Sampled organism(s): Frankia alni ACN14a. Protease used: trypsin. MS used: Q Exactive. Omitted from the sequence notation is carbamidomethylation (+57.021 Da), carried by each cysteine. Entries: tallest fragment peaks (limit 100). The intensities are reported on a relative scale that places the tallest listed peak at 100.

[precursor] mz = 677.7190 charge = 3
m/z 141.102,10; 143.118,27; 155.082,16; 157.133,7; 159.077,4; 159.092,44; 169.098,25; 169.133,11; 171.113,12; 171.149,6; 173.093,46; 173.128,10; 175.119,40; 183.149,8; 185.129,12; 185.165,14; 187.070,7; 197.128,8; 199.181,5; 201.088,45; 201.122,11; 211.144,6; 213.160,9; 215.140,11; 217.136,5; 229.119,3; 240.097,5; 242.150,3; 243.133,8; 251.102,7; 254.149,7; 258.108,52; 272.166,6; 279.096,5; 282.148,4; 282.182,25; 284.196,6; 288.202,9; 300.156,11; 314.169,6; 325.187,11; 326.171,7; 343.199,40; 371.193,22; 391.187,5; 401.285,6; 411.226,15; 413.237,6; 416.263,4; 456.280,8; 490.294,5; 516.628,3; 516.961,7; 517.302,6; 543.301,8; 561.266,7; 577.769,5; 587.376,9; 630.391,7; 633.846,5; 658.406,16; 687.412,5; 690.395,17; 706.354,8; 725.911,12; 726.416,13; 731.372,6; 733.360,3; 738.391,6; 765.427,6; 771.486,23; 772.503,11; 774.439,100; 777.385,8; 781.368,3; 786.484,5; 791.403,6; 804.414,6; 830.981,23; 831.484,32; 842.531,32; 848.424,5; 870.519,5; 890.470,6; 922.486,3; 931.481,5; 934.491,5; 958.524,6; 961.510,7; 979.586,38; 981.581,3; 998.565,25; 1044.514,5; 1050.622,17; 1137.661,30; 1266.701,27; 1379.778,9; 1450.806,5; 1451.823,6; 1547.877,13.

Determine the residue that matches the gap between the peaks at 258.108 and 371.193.
Measured gap 113.085 versus residue mass 113.084: a match to leucine or isoleucine (L/I).

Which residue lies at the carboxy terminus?
Arginine, R.

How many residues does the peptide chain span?
Residue count: 19.

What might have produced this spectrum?
AEGILPALESAHALAWIIR (99%)

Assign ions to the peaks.
141.102 [int PA-CO], 143.118 [int GI-CO], 157.133 [int AL-CO], 159.077 [int SA], 159.092 [immonium W], 169.098 [int PA], 171.113 [int GI], 173.093 [a_2], 175.119 [y_1], 183.149 [int LP-CO], 185.129 [int AL], 187.070 [int EG], 201.088 [b_2], 211.144 [int LP], 215.140 [int LE-CO], 240.097 [b_3-H2O], 243.133 [int LE], 258.108 [b_3], 282.182 [int LPA], 284.196 [int GIL], 288.202 [y_2], 300.156 [int EGI], 314.169 [int ALE], 343.199 [a_4], 371.193 [b_4], 401.285 [y_3], 411.226 [int PALE], 413.237 [int EGIL], 490.294 [y_8^2], 517.302 [y_9-NH3^2], 587.376 [y_4], 633.846 [y_11^2], 658.406 [y_5], 690.395 [y_12^2], 725.911 [y_13^2], 726.416 [y_13^2 isotope], 765.427 [y_14-H2O^2], 771.486 [y_6], 774.439 [y_14^2], 830.981 [y_15^2], 831.484 [y_15^2 isotope], 842.531 [y_7], 979.586 [y_8], 1050.622 [y_9], 1137.661 [y_10], 1266.701 [y_11], 1379.778 [y_12], 1450.806 [y_13], 1547.877 [y_14]

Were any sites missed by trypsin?
None were missed.

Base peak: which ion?
m/z 774.439 is due to y_14^2, that is, the last 14 residues (PALESAHALAWIIR), charge 2+.